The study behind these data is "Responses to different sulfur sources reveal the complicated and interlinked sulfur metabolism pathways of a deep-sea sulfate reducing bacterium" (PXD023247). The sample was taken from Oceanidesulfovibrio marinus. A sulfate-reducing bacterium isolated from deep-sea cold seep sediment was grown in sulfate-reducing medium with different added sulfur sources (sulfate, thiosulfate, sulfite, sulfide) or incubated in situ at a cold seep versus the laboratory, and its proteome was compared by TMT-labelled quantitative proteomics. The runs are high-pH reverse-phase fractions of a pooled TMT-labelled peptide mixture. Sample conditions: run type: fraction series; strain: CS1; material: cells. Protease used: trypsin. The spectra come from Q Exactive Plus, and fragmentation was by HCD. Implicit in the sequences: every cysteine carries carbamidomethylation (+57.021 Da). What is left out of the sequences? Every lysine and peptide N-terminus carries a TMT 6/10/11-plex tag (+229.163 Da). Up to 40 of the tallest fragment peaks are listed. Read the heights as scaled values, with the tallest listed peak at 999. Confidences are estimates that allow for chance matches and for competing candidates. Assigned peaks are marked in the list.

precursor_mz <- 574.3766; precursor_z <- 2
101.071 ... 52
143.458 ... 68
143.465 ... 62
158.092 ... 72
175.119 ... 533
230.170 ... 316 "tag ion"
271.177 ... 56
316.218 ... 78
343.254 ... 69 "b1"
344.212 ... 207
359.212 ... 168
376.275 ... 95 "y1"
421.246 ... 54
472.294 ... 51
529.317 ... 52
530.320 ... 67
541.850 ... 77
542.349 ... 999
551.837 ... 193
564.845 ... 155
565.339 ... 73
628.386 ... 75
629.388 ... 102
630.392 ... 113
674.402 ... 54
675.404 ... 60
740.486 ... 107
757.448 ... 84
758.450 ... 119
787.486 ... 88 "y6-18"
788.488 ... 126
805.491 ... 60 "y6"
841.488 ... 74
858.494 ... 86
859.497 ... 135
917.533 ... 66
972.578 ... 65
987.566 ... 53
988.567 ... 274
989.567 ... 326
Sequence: LVSATAK
Reliability: 0.90
Modifications: only the fixed ones
Chemical formula: C46[13C]8H96N10[15N]2O14
Theoretical neutral mass: 1146.7378 Da
Precursor error: +0.7 ppm
Cleavages seen: 2 of 6
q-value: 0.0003
Stretches of unproven order: V2-A6